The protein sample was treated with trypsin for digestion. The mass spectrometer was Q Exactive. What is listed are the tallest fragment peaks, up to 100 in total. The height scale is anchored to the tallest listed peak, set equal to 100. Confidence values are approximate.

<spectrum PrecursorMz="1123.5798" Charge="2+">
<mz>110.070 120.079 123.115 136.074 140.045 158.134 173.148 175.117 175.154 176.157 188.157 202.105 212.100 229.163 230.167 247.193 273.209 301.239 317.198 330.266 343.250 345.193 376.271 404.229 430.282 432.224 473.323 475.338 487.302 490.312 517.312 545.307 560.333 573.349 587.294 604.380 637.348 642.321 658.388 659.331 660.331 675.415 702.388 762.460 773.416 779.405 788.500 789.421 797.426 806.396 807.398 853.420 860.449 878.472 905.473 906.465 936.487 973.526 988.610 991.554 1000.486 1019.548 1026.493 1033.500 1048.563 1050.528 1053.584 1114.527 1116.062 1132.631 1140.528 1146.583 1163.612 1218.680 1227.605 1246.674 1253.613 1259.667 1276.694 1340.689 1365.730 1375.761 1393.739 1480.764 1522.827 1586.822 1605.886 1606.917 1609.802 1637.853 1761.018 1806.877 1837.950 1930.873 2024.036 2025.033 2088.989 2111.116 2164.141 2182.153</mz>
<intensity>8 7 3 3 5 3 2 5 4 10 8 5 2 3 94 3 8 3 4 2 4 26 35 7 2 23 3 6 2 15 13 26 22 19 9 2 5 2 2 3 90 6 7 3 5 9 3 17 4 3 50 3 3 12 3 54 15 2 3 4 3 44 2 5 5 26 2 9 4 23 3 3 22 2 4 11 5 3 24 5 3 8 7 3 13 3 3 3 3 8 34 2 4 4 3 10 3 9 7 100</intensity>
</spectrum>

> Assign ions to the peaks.
120.079: imm. F, 230.167: tag ion, 317.198: a1, 345.193: b1, 376.271: y1, 404.229: a2, 432.224: b2, 490.312: y2, 517.312: a3, 545.307: b3, 573.349: y3-CH4SO, 637.348: y3, 642.321: b4-H2O, 660.331: b4, 702.388: y4-CH4SO, 779.405: a5, 789.421: y5-CH4SO, 807.398: b5, 853.420: y5, 878.472: a6, 906.465: b6, 936.487: y6-CH4SO, 991.554: a7, 1000.486: y6, 1019.548: b7, 1050.528: y7-CH4SO, 1114.527: y7, 1132.631: b8, 1163.612: y8-CH4SO, 1218.680: a9, 1227.605: y8, 1246.674: b9, 1276.694: y9-CH4SO, 1340.689: y9, 1375.761: y10-CH4SO, 1393.739: b10, 1480.764: b11, 1522.827: y11-CH4SO, 1586.822: y11, 1609.802: b12, 1637.853: y12-CH4SO, 1806.877: b14-CH4SO

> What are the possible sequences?
[TMT6plex]-DSIDFVLLNFSEM[Oxidation]NK[TMT6plex]
Confidence in the match: 90%
Other candidates: none found

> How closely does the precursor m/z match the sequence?
Computed m/z 1123.5926, giving -11.4 ppm error.

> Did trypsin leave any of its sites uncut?
None were missed.

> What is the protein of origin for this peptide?
Vacuolar protein sorting-associated protein 35 (NEMVEDRAFT_v1g161846, A7RRD4), residues 151 to 165.